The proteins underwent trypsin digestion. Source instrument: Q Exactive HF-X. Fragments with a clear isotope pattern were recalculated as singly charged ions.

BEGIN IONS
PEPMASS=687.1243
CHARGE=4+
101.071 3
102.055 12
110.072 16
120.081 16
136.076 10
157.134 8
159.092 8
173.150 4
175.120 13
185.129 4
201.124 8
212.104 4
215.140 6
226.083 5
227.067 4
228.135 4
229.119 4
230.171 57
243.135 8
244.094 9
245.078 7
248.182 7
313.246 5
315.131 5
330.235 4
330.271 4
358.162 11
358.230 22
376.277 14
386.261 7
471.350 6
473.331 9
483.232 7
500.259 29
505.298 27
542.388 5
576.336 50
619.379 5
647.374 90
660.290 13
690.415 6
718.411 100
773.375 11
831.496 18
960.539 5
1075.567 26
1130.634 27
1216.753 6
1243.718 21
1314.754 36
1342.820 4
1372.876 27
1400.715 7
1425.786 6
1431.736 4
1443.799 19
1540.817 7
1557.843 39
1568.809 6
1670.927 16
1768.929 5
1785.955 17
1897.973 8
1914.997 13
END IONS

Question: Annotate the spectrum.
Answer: 175.120 = y1 +R, 500.259 = y4 +PNN, 660.290 = y5 +C(cam), 773.375 = y6 +L, 1130.634 = y7 +K(tmt), 1243.718 = y8 +I, 1314.754 = y9 +A, 1443.799 = y10 +E, 1557.843 = y11 +N, 1670.927 = y12 +L, 1785.955 = y13 +D, 1914.997 = y14 +E, 358.230 = b1 +(tmt)-Q, 505.298 = b2 +F, 576.336 = b3 +A, 647.374 = b4 +A, 718.411 = b5 +A, 831.496 = b6 +L, 960.539 = b7 +E, 1075.567 = b8 +D, 1431.736 = b11 +LNE, 483.232 = y4-NH3, 1425.786 = y10-H2O, 1540.817 = y11-NH3, 1768.929 = y13-NH3, 1897.973 = y14-NH3, 330.235 = a1, 619.379 = a4, 690.415 = a5, 157.134 = internal AL-CO, 185.129 = internal AL, 201.124 = internal DL-CO, 212.104 = internal PN, 215.140 = internal LE-CO, 226.083 = internal NE-H2O, 227.067 = internal ED-H2O, 228.135 = internal LN, 229.119 = internal DL, 243.135 = internal LE, 244.094 = internal NE, 245.078 = internal ED, 315.131 = internal NEA, 358.162 = internal LED, 471.350 = internal IK(tmt), 542.388 = internal AIK(tmt), 101.071 = immonium Q, 102.055 = immonium E, 120.081 = immonium F, 230.171 = cleaved tag

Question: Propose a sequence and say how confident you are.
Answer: (tmt)-QFAAALEDLNEAIK(tmt)LC(cam)PNNR
Estimated probability: 0.99

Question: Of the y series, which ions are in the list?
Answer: y1, y4, y5, y6, y7, y8, y9, y10, y11, y12, y13 and y14.

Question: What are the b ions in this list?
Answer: b1, b2, b3, b4, b5, b6, b7, b8 and b11.

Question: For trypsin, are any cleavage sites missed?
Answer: Yes, 1; the enzyme did not cut after K14.